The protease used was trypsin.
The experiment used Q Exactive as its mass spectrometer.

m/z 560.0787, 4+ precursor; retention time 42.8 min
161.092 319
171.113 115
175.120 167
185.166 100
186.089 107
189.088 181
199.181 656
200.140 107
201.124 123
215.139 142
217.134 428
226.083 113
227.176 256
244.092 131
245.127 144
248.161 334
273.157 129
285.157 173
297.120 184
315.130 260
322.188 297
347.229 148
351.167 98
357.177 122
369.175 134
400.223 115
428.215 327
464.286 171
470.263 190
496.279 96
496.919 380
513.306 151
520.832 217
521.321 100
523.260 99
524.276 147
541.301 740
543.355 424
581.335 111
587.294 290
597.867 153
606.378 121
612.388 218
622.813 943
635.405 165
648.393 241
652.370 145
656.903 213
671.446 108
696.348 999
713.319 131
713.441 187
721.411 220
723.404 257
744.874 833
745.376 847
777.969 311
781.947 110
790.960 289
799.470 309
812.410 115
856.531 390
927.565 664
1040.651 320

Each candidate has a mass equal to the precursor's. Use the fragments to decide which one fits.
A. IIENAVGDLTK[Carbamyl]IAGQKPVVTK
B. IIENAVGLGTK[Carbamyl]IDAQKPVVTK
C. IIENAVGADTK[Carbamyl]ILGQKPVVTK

Option: A; peptide: IIENAVGDLTK[Carbamyl]IAGQKPVVTK. The matched b and y ions number 17 for A, 8 for B and 9 for C.

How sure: 90%
Assigned peaks: 541.301 b5, 927.565 y9, 199.181 a2, 543.355 y5, 856.531 y8, 248.161 y2, 428.215 internal IENA, 1040.651 y10, 799.470 y15^2, 790.960 y15-17^2, 315.130 internal ENA, 227.176 b2, 648.393 y12-17^2, 520.832 y10^2, 656.903 y12^2, 470.263 b4, 713.441 y13^2, 297.120 internal ENA-18, 285.157 internal NAV, 464.286 y9^2, 597.867 y11-17^2, 513.306 a5, 347.229 y3, 524.276 b5-17, 215.139 y4-17^2, 357.177 internal IEN, 606.378 y11^2, 812.410 b8, 671.446 y6